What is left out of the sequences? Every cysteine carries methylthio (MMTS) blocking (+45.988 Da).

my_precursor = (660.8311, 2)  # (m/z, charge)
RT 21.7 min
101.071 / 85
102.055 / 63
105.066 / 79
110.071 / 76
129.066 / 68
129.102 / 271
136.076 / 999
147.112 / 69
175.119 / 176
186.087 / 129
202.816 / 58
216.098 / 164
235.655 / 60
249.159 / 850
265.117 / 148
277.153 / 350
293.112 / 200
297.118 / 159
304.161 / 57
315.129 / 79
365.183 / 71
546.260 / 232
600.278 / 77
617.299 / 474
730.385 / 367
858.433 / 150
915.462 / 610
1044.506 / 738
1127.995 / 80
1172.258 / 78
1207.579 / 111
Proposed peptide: IYEGQLANQER
Est. probability: 0.99
Modified residues: none
Chemical formula: C56H89N17O20
Theoretical neutral mass: 1319.6470 Da
Matched intensity: 85%
Bonds covered: 9 of 10
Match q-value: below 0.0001
Species: Diaphorina citri
Precursor neutral mass: 1319.648 Da
Stretches of unproven order: N8-Q9
Peak identities:
ion	m/z
y1	175.119
y2	304.161
y4	546.260
y5	617.299
y6	730.385
y7	858.433
y8	915.462
y9	1044.506
y10	1207.579
b2	277.153
y5-NH3	600.278
a2	249.159
int(GQ)	186.087
int(YE-CO)	265.117
int(YE)	293.112
int(EGQ-H2O)	297.118
int(EGQ)	315.129
immonium Q	101.071
immonium E	102.055
immonium Y	136.076

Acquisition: Species of origin: Diaphorina citri. Protease for the digest: trypsin. Data acquired on Q Exactive.